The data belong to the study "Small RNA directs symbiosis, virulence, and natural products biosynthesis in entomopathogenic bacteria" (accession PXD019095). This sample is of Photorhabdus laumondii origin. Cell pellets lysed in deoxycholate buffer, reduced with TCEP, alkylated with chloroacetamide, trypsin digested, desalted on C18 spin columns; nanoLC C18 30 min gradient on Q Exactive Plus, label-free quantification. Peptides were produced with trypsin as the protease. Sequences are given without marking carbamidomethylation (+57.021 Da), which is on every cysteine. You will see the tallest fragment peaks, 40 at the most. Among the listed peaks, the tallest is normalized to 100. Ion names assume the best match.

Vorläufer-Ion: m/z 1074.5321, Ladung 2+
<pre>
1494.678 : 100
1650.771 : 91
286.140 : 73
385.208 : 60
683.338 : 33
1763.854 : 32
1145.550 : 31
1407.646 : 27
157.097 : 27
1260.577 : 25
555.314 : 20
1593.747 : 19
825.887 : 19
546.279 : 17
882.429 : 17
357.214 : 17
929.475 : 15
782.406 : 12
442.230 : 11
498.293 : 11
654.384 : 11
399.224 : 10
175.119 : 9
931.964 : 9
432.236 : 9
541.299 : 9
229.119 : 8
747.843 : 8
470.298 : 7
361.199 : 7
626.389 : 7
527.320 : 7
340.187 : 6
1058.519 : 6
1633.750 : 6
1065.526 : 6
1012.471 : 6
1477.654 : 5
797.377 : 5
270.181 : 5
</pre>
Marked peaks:
y1 +R: 175.12
y2 +W: 361.20
y3 +A: 432.24
y4 +N: 546.28
y5 +H: 683.34
y6 +V: 782.41
y7 +F: 929.48
y8 +E: 1058.52
y9 +S: 1145.55
y10 +D: 1260.58
y11 +F: 1407.65
y12 +S: 1494.68
y12++: 747.84
y13 +V: 1593.75
y13++: 797.38
y14 +G: 1650.77
y14++: 825.89
y15 +I: 1763.85
y15++: 882.43
y16++ +V: 931.96
b2 +GV: 157.10
b3 +E: 286.14
b4 +V: 385.21
b5 +I: 498.29
b6 +G: 555.31
b7 +V: 654.38
y12-NH3: 1477.65
y14-NH3: 1633.75
a4: 357.21
a5: 470.30
a6: 527.32
a7: 626.39
precursor-H2O++: 1065.53
VE internal: 229.12
VIG internal: 270.18
EVIG internal: 399.22
Likeliest peptide: GVEVIGVSFDSEFVHNAWR
Confidence: 0.99
Alternative assignments: none
Molecular formula: C98H142N26O29; Theoretical neutral mass: 2147.0436 Da; Precursor error: +2.8 ppm; Share of listed intensity explained: 96%; Cleavages seen: 17 of 18; Protein match: Thioredoxin peroxidase (GPY51_09470, A0A6L9JIT7); Protein positions: 68-86; Species: Photorhabdus laumondii; Measured neutral mass: 2147.050 Da; Residues whose order the peaks leave open: G1-V2